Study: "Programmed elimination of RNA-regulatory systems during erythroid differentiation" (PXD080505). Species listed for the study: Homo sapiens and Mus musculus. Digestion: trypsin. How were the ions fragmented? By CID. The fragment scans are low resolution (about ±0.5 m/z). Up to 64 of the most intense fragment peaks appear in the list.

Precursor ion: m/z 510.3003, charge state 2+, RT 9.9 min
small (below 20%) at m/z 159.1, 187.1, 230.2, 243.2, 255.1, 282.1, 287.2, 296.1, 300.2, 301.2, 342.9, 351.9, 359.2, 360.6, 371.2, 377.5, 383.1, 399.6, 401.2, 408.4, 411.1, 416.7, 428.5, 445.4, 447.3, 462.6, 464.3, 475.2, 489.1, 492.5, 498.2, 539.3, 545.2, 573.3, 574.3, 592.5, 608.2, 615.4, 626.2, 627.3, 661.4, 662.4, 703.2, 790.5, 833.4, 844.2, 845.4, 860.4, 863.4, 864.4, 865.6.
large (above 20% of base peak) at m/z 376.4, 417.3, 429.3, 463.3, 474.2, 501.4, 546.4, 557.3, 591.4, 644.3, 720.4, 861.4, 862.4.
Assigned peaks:
376.4: y1
463.3: y2
591.4: y3
720.4: y4
833.4: y5
417.3: y5 2+
187.1: b2
300.2: b3
429.3: b4
557.3: b5
644.3: b6
359.2: y1-NH3
573.3: y3-H2O
408.4: y5-H2O 2+
282.1: b3-H2O
539.3: b5-H2O
626.2: b6-H2O
159.1: a2
401.2: a4
501.4: parent-H2O 2+
377.5: y1 M+1
464.3: y2 M+1
592.5: y3 M+1
Peptide matches: {"SVLEQSK[TMT6plex]": "98%"}
Mods: a TMT 6/10/11-plex tag on K7
Elemental formula: C41[13C]4H79N10[15N]O15
Calculated mass: 1018.5862 Da
Mass error: -0.1 ppm
Share of listed intensity explained: 64%
Precursor neutral mass: 1018.586 Da
Residues the ladder does not order: S1-V2